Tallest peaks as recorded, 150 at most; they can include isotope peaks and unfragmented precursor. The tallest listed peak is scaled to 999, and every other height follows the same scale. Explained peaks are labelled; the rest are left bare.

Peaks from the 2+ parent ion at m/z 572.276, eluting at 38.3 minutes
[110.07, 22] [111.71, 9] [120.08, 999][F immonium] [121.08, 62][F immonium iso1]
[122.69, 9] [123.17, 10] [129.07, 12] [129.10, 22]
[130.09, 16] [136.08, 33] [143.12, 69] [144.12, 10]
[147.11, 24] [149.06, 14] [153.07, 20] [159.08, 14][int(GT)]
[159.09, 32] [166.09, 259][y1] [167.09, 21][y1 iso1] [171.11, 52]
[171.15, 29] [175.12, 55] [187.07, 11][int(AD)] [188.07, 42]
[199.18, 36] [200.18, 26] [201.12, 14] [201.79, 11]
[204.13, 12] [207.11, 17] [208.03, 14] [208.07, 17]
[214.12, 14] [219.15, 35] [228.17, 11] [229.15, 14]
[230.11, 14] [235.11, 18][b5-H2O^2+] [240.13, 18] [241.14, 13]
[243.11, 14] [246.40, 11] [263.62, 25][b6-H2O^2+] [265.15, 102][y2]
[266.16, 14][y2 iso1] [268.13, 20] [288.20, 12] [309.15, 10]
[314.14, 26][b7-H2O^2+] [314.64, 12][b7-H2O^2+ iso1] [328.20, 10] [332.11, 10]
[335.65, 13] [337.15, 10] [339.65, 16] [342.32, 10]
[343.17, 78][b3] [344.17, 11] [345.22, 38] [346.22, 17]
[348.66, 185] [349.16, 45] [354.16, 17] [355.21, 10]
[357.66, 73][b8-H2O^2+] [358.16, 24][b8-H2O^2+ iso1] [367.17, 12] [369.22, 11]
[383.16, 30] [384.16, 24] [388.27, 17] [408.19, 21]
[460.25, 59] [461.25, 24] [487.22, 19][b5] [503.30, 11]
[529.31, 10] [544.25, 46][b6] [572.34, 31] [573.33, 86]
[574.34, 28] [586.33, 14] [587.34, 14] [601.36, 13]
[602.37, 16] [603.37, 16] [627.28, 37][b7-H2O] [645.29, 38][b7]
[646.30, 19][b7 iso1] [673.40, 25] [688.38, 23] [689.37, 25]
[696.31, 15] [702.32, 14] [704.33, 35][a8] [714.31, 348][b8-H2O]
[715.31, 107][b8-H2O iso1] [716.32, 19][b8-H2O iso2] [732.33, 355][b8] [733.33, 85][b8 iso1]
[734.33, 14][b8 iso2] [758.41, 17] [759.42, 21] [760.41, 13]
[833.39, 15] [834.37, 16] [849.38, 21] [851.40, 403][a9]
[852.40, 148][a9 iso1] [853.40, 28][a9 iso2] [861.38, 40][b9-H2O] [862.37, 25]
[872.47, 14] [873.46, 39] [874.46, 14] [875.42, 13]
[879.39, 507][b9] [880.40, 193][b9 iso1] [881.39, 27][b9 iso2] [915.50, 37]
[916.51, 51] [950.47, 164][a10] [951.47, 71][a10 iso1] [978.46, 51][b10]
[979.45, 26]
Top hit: RADGSGTSFVF
Confidence: 0.99
Close rivals: none
Chemical formula: C50H74N14O17; Calculated mass: 1142.5356 Da; Explained intensity: 68%; Backbone bonds with an ion: 7 of 10; Neutral mass: 1142.537 Da; Cleavage: one end was not made by the enzyme; Residues whose order the peaks leave open: R1-D3, G4-S5

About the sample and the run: The proteins had been digested by trypsin. Tandem mass spectra were obtained on Q Exactive by means of HCD fragmentation.